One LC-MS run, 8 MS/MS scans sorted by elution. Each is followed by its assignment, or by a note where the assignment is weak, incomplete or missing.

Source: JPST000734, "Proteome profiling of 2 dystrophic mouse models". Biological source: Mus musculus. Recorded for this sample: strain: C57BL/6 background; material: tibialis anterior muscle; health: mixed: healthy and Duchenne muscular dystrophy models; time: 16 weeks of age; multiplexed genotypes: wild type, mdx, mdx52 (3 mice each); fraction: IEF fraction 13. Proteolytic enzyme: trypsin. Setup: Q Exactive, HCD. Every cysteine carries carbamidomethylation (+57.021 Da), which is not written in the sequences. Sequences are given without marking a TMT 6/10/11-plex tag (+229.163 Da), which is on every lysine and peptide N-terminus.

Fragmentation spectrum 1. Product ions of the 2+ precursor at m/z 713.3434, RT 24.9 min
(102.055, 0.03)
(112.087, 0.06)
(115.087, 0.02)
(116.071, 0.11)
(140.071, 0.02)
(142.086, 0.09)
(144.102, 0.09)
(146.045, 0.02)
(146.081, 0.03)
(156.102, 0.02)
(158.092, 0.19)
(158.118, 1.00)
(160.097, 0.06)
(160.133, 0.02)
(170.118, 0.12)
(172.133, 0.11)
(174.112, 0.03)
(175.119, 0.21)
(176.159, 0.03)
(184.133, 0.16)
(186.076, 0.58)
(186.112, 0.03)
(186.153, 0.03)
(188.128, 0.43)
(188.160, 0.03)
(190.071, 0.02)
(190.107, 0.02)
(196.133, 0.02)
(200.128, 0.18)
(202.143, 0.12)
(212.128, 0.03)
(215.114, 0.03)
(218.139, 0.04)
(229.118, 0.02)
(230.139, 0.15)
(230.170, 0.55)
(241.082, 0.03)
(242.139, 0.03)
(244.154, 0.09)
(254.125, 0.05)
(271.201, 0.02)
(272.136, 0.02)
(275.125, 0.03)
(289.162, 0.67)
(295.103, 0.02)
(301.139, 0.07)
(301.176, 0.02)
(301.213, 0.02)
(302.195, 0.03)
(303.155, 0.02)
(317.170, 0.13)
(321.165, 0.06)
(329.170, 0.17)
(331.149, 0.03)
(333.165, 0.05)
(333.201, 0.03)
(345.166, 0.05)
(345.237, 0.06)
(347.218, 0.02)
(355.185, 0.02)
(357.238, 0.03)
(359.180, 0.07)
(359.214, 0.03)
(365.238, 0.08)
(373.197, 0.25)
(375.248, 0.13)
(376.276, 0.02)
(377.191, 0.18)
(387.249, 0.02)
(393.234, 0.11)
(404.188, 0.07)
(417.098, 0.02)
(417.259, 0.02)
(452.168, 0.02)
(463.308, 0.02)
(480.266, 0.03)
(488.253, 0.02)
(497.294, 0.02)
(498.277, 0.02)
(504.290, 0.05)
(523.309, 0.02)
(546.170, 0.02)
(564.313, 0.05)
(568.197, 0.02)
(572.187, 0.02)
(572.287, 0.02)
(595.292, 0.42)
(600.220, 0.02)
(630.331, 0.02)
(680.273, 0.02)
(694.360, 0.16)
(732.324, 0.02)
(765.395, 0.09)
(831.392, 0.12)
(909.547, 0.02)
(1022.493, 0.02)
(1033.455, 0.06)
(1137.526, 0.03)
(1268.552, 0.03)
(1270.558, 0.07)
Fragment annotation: 175.119 -> y1 +R | 289.162 -> y3 +GG | 404.188 -> y4 +D | 331.149 -> y6^2 +QE | 732.324 -> y7 +A | 831.392 -> y8 +V | 1033.455 -> y10 +SD | 393.234 -> b1 +Y | 480.266 -> b2 +S | 595.292 -> b3 +D | 694.360 -> b4 +V | 765.395 -> b5 +A | 1022.493 -> b7 +QE | 1137.526 -> b8 +D | 158.092 -> y1-NH3 | 215.114 -> y2-NH3 | 272.136 -> y3-NH3 | 365.238 -> a1 | 102.055 -> immonium E | 112.087 -> immonium R-NH3 | 230.170 -> whole tag
Possible sequences:
1. YSDVAQEDGGR | very high

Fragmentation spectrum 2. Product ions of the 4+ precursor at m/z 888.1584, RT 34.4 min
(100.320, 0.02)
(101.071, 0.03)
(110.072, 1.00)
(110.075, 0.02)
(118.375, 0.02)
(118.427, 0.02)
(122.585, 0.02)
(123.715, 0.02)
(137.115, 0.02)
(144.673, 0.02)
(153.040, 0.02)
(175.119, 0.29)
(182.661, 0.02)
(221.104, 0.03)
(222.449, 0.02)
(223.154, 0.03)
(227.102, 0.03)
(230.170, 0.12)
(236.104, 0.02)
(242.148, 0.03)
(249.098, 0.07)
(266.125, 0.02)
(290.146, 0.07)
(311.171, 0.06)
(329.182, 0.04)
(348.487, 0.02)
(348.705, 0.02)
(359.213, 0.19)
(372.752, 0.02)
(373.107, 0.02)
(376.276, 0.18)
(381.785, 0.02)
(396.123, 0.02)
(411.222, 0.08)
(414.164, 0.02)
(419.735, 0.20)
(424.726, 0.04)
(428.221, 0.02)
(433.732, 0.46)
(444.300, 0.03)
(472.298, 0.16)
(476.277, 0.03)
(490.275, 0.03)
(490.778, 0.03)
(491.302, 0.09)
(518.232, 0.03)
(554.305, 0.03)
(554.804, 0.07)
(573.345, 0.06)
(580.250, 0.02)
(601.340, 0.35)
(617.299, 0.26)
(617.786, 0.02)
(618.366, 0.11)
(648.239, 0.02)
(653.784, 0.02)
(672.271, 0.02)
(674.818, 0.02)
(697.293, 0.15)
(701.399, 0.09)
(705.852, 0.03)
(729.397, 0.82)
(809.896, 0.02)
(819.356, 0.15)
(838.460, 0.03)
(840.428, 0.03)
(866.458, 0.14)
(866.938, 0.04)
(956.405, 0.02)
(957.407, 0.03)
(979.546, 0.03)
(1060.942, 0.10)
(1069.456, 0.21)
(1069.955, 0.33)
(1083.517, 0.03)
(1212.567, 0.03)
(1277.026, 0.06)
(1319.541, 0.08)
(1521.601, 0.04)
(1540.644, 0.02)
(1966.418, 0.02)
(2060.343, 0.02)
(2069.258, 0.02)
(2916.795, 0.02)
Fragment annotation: 175.119 -> y1 +R | 290.146 -> y2 +D | 518.232 -> y4 +NN | 617.299 -> y5 +V | 819.356 -> y7 +SD | 653.784 -> y11^2 | 956.405 -> y16^2 | 1069.456 -> y18^2 +PE | 359.213 -> b1 +E | 472.298 -> b2 +L | 601.340 -> b3 +E | 729.397 -> b4 +Q | 866.458 -> b5 +H | 433.732 -> b5^2 | 979.546 -> b6 +I | 490.275 -> b6^2 | 554.305 -> b7^2 +Q | 705.852 -> b10^2 +TSD | 1060.942 -> y18-NH3^2 | 424.726 -> b5-H2O^2 | 809.896 -> b12-H2O^2 | 444.300 -> a2 | 573.345 -> a3 | 701.399 -> a4 | 838.460 -> a5 | 227.102 -> int(PE) | 242.148 -> int(IQ) | 266.125 -> int(QH) | 101.071 -> immonium Q | 110.072 -> immonium H | 230.170 -> whole tag | 490.778 -> b6^2 iso1 | 554.804 -> b7^2 iso1 | 1069.955 -> y18^2 iso1
Possible sequences:
1. ELEQHIQTSDPENFQSEERSDSDVNNDR with an M+2 precursor | very high

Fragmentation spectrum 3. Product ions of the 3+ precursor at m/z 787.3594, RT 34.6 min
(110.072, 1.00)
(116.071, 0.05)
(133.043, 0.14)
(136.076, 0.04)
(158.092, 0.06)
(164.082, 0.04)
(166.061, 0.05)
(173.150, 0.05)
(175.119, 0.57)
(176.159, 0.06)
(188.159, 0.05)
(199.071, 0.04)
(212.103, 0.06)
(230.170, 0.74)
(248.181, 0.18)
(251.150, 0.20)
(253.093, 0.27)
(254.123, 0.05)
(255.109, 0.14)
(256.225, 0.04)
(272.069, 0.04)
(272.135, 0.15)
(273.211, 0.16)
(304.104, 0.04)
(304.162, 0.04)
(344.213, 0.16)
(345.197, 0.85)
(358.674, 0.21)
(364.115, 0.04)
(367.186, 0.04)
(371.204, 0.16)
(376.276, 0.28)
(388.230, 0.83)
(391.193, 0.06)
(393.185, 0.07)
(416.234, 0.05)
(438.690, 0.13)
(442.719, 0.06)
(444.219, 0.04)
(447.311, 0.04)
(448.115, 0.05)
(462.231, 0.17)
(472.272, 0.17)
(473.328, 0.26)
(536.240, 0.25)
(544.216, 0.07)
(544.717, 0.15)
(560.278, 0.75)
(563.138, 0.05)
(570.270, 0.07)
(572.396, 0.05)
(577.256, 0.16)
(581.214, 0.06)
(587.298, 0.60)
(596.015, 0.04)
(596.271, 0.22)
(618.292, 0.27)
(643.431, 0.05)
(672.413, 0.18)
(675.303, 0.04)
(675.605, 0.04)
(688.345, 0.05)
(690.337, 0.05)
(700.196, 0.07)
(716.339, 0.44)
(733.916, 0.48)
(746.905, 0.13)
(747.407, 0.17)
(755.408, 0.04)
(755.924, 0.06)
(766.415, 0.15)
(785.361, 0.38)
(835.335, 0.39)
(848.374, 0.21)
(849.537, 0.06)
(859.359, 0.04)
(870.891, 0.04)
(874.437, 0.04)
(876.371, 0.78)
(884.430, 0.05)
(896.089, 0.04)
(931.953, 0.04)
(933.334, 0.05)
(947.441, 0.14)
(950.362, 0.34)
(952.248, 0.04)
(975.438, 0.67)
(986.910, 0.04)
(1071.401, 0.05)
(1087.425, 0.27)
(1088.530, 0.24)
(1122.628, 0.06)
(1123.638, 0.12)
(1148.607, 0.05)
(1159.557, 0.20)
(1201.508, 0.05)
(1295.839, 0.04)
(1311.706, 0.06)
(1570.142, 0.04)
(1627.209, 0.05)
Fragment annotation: no assignments
Possible sequences: no reliable match

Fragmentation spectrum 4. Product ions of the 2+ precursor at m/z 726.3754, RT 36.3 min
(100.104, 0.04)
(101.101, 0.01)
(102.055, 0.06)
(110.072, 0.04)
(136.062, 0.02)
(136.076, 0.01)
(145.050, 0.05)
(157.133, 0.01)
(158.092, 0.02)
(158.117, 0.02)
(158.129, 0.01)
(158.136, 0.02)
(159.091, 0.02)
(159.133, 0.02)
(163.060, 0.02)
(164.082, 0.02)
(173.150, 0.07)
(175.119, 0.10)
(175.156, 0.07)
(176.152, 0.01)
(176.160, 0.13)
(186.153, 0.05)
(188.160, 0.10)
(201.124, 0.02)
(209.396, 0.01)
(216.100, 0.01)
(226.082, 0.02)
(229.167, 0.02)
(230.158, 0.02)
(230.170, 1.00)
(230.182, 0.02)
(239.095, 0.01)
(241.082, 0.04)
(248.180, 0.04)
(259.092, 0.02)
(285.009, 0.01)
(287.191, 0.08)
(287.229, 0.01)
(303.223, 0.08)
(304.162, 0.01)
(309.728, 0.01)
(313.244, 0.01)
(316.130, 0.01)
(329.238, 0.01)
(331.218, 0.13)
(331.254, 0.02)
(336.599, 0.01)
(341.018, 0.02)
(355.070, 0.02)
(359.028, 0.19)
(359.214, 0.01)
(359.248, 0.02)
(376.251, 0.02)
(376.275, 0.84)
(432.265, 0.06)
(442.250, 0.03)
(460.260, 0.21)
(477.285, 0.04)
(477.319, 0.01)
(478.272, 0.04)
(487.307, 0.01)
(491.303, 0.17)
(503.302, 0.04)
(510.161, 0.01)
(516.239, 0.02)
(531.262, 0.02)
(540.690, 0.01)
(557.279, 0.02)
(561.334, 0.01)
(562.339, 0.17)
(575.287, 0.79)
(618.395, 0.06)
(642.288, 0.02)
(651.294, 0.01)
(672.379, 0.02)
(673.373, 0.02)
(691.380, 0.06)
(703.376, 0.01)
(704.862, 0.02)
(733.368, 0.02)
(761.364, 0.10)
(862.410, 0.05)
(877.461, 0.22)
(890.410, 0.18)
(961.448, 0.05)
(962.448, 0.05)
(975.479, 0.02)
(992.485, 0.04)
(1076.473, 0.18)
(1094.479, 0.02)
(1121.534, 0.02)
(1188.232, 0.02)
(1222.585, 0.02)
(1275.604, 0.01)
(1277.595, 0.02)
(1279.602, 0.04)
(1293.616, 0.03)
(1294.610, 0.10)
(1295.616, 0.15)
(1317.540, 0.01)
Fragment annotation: 376.275 -> y1 +K | 491.303 -> y2 +D | 562.339 -> y3 +A | 691.380 -> y4 +E | 877.461 -> y5 +W | 992.485 -> y6 +D | 1121.534 -> y7 +E | 331.218 -> b1 +T | 460.260 -> b2 +E | 575.287 -> b3 +D | 761.364 -> b4 +W | 890.410 -> b5 +E | 961.448 -> b6 +A | 1076.473 -> b7 +D | 359.248 -> y1-NH3 | 673.373 -> y4-H2O | 442.250 -> b2-H2O | 557.279 -> b3-H2O | 303.223 -> a1 | 432.265 -> a2 | 733.368 -> a4 | 862.410 -> a5 | 316.130 -> int(WE) | 102.055 -> immonium E | 159.091 -> immonium W | 230.170 -> whole tag | 962.448 -> b6 iso1
Possible sequences:
1. TEDWEADK | very high

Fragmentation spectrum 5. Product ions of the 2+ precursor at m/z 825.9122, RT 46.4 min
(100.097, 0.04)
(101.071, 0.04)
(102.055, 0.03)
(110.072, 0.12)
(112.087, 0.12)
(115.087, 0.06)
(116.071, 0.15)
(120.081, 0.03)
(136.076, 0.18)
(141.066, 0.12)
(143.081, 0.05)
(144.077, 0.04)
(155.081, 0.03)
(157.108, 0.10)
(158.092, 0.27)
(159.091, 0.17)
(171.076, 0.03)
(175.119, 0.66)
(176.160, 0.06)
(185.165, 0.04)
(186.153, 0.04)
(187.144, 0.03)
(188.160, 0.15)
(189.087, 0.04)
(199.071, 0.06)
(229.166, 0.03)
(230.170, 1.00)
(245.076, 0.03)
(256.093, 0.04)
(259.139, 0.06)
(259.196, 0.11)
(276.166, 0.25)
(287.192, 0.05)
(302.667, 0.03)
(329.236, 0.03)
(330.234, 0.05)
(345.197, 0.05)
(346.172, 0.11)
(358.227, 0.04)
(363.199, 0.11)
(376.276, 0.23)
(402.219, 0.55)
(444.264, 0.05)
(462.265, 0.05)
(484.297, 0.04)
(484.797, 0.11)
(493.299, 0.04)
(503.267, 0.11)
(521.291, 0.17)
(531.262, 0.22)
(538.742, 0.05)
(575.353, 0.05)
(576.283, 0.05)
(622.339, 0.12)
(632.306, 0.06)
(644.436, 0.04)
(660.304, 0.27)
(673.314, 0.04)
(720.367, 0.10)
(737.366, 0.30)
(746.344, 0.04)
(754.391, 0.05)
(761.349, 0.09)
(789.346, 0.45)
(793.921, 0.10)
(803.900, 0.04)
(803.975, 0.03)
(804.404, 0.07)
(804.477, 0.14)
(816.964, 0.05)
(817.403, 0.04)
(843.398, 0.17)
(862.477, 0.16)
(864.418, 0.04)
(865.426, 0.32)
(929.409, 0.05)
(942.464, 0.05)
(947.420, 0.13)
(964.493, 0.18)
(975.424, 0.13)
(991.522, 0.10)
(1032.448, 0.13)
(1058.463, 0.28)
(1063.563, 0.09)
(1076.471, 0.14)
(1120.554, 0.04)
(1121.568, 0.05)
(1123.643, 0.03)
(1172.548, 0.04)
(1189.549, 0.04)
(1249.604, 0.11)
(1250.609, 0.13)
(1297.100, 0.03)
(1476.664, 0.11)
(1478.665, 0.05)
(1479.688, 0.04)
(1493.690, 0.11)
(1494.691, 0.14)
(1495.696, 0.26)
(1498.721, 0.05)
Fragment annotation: 175.119 -> y1 +R | 276.166 -> y2 +T | 363.199 -> y3 +S | 462.265 -> y4 +V | 575.353 -> y5 +I | 862.477 -> y7 +WT | 991.522 -> y8 +E | 1120.554 -> y9 +E | 1249.604 -> y10 +E | 287.192 -> b1 +G | 402.219 -> b2 +D | 531.262 -> b3 +E | 660.304 -> b4 +E | 789.346 -> b5 +E | 975.424 -> b6 +W | 1076.471 -> b7 +T | 1189.549 -> b8 +I | 157.108 -> y1-H2O | 158.092 -> y1-NH3 | 259.139 -> y2-NH3 | 346.172 -> y3-NH3 | 1058.463 -> b7-H2O | 259.196 -> a1 | 503.267 -> a3 | 632.306 -> a4 | 761.349 -> a5 | 817.403 -> prec-NH3^2 | 102.055 -> immonium E | 112.087 -> immonium R-NH3 | 159.091 -> immonium W | 230.170 -> whole tag | 1250.609 -> y10 iso1
Possible sequences:
1. GDEEEWTIVSTR | very high

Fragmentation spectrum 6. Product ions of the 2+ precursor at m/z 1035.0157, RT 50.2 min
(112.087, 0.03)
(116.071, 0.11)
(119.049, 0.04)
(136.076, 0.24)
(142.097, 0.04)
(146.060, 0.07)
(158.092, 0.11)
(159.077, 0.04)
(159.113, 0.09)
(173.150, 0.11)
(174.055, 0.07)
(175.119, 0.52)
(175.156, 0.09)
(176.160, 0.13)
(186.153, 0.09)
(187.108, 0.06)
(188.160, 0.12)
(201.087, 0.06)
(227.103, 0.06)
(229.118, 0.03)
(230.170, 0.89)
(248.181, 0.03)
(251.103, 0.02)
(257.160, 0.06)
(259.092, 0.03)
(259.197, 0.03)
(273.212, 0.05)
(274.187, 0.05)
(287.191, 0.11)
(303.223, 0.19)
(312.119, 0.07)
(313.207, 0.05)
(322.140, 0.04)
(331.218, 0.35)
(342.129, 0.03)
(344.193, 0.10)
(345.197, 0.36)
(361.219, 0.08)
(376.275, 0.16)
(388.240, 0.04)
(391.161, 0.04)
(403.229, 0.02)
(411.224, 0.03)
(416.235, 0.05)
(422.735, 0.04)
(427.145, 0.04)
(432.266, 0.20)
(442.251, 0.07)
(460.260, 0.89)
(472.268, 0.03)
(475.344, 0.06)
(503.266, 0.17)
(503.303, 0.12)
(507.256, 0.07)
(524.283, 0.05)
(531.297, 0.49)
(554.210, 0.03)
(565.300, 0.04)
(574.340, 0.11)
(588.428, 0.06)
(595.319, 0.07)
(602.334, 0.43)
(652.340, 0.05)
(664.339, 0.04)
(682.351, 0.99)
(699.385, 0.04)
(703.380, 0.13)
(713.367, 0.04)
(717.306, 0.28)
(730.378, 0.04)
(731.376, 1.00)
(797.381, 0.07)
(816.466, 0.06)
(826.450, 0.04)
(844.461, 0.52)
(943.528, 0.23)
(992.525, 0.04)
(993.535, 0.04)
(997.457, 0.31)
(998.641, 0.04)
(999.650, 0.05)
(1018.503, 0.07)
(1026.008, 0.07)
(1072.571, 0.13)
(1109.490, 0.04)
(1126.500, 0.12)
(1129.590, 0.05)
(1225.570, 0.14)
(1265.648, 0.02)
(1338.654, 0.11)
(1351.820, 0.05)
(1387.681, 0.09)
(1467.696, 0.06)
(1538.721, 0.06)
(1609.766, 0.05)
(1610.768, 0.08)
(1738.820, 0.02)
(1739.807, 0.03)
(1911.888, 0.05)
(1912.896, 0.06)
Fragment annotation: 175.119 -> y1 +R | 274.187 -> y2 +V | 361.219 -> y3 +S | 524.283 -> y4 +Y | 595.319 -> y5 +A | 682.351 -> y6 +S | 797.381 -> y7 +D | 997.457 -> y9 +GE(me) | 1126.500 -> y10 +E | 1225.570 -> y11 +V | 1338.654 -> y12 +I | 1467.696 -> y13 +E | 1538.721 -> y14 +A | 1609.766 -> y15 +A | 1738.820 -> y16 +E | 331.218 -> b1 +T | 460.260 -> b2 +E | 531.297 -> b3 +A | 602.334 -> b4 +A | 731.376 -> b5 +E | 844.461 -> b6 +I | 943.528 -> b7 +V | 1072.571 -> b8 +E | 1129.590 -> b9 +G | 1387.681 -> b11 +E(me)D | 158.092 -> y1-NH3 | 257.160 -> y2-NH3 | 344.193 -> y3-NH3 | 507.256 -> y4-NH3 | 664.339 -> y6-H2O | 442.251 -> b2-H2O | 713.367 -> b5-H2O | 826.450 -> b6-H2O | 303.223 -> a1 | 432.266 -> a2 | 503.303 -> a3 | 574.340 -> a4 | 703.380 -> a5 | 816.466 -> a6 | 1026.008 -> prec-H2O^2 | 159.077 -> int(SA) | 159.113 -> int(SV-CO) | 187.108 -> int(SV) | 201.087 -> int(EA) | 229.118 -> int(VE) | 251.103 -> int(YS) | 259.092 -> int(E(me)D) | 322.140 -> int(SAY) | 112.087 -> immonium R-NH3 | 136.076 -> immonium Y | 230.170 -> whole tag | 1610.768 -> y15 iso1
Possible sequences:
1. TEAAEIVEGE(me)DSAYSVR | high

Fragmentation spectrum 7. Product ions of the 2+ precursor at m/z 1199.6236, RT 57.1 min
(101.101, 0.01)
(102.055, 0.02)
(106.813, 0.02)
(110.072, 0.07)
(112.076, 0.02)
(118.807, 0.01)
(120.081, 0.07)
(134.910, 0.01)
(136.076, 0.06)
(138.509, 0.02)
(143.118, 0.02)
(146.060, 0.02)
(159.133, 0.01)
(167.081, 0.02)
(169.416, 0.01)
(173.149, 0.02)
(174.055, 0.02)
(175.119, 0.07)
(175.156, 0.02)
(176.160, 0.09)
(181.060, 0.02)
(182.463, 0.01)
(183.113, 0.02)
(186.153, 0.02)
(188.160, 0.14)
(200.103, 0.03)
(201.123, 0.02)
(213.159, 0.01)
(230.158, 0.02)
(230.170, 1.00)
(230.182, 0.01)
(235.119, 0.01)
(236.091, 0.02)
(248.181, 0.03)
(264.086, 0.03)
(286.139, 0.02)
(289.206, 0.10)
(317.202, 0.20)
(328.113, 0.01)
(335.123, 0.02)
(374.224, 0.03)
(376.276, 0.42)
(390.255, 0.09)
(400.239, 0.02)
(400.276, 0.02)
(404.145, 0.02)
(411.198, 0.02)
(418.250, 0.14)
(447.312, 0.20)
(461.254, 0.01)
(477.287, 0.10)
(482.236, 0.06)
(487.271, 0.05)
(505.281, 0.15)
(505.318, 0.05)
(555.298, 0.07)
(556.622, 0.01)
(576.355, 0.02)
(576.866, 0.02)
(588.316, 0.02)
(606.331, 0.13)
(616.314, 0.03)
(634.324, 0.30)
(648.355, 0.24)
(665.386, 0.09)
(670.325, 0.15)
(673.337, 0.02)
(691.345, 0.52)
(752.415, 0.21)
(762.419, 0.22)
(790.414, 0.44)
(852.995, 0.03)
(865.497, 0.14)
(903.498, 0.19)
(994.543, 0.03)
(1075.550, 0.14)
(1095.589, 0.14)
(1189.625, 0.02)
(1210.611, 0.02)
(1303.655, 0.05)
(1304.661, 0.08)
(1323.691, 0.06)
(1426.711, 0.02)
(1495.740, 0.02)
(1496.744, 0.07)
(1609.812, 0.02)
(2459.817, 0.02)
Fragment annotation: 376.276 -> y1 +K | 447.312 -> y2 +A | 665.386 -> y3 +W(diox) | 752.415 -> y4 +S | 865.497 -> y5 +I | 994.543 -> y6 +E | 1095.589 -> y7 +T | 1210.611 -> y8 +D | 1323.691 -> y9 +L | 1495.740 -> y11 +GD | 317.202 -> b1 +S | 418.250 -> b2 +T | 505.281 -> b3 +S | 634.324 -> b4 +E | 691.345 -> b5 +G | 790.414 -> b6 +V | 903.498 -> b7 +I | 1075.550 -> b9 +GD | 1303.655 -> b11 +LD | 648.355 -> y3-NH3 | 400.239 -> b2-H2O | 487.271 -> b3-H2O | 616.314 -> b4-H2O | 673.337 -> b5-H2O | 289.206 -> a1 | 390.255 -> a2 | 477.287 -> a3 | 606.331 -> a4 | 762.419 -> a6 | 183.113 -> int(IS-H2O) | 201.123 -> int(IS) | 213.159 -> int(VI) | 286.139 -> int(EGV) | 102.055 -> immonium E | 230.170 -> whole tag | 1304.661 -> b11 iso1
Possible sequences:
1. STSEGVIGDLDTEISW(diox)AK | high

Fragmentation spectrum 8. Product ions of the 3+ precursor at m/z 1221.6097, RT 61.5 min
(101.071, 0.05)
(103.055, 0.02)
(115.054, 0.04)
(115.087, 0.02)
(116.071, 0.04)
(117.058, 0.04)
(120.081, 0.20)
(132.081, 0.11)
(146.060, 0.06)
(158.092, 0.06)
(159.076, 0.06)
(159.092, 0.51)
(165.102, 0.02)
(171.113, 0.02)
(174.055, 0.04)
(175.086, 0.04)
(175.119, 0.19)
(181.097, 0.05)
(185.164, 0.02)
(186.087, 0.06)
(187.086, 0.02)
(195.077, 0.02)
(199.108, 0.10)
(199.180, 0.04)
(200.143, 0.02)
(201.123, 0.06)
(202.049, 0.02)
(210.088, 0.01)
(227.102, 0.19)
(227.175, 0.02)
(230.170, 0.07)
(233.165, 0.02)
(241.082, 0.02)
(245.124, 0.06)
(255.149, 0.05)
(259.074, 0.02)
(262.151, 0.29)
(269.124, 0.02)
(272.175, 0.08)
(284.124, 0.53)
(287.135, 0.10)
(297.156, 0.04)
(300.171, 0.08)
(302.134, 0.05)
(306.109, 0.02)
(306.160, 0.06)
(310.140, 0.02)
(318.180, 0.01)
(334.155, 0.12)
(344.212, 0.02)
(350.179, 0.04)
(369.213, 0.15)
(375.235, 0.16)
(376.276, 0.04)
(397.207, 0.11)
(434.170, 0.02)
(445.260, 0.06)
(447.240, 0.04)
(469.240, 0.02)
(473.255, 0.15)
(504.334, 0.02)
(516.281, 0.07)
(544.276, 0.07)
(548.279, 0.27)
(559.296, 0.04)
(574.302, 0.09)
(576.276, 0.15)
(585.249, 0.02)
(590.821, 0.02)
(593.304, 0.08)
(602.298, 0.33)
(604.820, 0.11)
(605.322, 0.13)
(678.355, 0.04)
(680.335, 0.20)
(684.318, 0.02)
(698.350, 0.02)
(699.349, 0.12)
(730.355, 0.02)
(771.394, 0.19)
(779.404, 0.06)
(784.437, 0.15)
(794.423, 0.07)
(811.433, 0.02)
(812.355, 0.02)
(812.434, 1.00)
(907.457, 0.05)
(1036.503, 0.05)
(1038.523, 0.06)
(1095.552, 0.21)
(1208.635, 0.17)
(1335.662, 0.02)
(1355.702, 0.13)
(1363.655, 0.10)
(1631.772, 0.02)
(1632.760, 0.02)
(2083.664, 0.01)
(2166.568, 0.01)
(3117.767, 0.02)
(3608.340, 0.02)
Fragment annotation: 175.119 -> y1 +R | 262.151 -> y2 +S | 375.235 -> y3 +L | 593.304 -> y4 +W(diox) | 297.156 -> y4^2 | 680.335 -> y5 +S | 779.404 -> y6 +V | 907.457 -> y7 +Q | 1036.503 -> y8 +E | 1363.655 -> y11 +PTE | 344.212 -> b2 +GG | 473.255 -> b3 +E | 602.298 -> b4 +E | 699.349 -> b5 +P | 812.434 -> b6 +L | 1038.523 -> b8 +PE | 1095.552 -> b9 +G | 1208.635 -> b10 +L | 1355.702 -> b11 +F | 158.092 -> y1-NH3 | 245.124 -> y2-NH3 | 576.276 -> y4-NH3 | 1631.772 -> y14-CH4SO | 794.423 -> b6-H2O | 445.260 -> a3 | 574.302 -> a4 | 784.437 -> a6 | 159.076 -> int(TG) | 171.113 -> int(GL) | 181.097 -> int(PT-H2O) | 186.087 -> int(GQ) | 199.108 -> int(PT) | 199.180 -> int(LL-CO) | 201.123 -> int(VT) | 227.102 -> int(EP) | 227.175 -> int(LL) | 269.124 -> int(TGQ-H2O) | 272.175 -> int(WL-CO) | 284.124 -> int(PEG) | 287.135 -> int(TGQ) | 300.171 -> int(WL) | 306.109 -> int(SW(diox)) | 306.160 -> int(FW-CO) | 318.180 -> int(GLF) | 334.155 -> int(FW) | 397.207 -> int(LPEG) | 434.170 -> int(TGQM(ox)) | 447.240 -> int(LFW) | 544.276 -> int(PEGLF) | 585.249 -> int(PTEEQ) | 684.318 -> int(PTEEQV) | 730.355 -> int(PEGLFW) | 101.071 -> immonium Q | 120.081 -> immonium F | 159.092 -> immonium W | 230.170 -> whole tag
Possible sequences:
1. GGEEPLPEGLFWLLVTGQM(ox)PTEEQVSW(diox)LSR | high